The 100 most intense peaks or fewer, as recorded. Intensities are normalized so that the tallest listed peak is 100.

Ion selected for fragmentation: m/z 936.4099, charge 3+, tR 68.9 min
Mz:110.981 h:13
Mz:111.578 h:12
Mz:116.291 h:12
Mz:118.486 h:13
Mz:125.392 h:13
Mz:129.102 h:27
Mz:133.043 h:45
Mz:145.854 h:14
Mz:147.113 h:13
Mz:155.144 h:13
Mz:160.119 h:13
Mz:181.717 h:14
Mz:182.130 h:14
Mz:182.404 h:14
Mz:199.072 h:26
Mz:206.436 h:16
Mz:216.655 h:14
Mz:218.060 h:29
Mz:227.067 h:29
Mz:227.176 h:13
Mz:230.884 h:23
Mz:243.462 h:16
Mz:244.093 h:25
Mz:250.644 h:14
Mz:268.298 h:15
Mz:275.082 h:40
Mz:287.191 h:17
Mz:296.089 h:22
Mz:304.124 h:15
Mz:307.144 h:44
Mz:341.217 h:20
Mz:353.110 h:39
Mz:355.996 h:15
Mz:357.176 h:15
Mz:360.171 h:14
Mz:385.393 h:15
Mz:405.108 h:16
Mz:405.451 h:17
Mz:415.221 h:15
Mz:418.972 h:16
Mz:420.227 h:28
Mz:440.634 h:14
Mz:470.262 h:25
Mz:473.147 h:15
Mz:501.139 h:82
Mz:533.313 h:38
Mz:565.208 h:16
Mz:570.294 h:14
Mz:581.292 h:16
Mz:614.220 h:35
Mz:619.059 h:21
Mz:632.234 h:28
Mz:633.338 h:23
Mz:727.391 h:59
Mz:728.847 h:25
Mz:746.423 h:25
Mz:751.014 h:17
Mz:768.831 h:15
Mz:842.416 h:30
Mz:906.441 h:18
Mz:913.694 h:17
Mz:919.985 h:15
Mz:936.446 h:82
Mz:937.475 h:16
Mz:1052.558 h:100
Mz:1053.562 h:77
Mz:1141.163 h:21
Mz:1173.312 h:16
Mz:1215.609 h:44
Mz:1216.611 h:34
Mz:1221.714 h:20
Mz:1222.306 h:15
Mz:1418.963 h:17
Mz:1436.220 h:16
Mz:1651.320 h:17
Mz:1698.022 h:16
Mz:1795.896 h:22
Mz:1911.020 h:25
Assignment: EDC(cam)GGLLSEGDNQGC(cam)YPLDGHILC(cam)K - 90%
Elemental formula: C115H179N33O43S3
Share of listed intensity explained: 43%
Bond coverage: 10 of 24
Observed mass: 2806.208 Da
Residues whose order the peaks leave open: E1-C3, G4-L6, L7-C15, P17-L18, G20-H21
Fragment assignments: y1-H2O = 129.102, immonium C(cam) = 133.043, y1 = 147.113, b2-H2O = 227.067, int(C(cam)GG) = 275.082, y2 = 307.144, int(GGLL) = 341.217, b3 = 405.108, y3 = 420.227, b5-H2O = 501.139, y4 = 533.313, b6-H2O = 614.220, b6 = 632.234, int(PLDGHI) = 633.338, y6 = 727.391, y7 = 842.416, y9 = 1052.558, y9+i = 1053.562, y10 = 1215.609, y10+i = 1216.611

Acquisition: Taxonomy: Homo sapiens. Sample conditions: clinical group: histologically normal; time: adult; material: gallbladder; extract: basic reversed-phase peptide fractionation; method: basic reversed-phase fractionation, LTQ Orbitrap Elite; fraction: 06. Peptides were fragmented with HCD.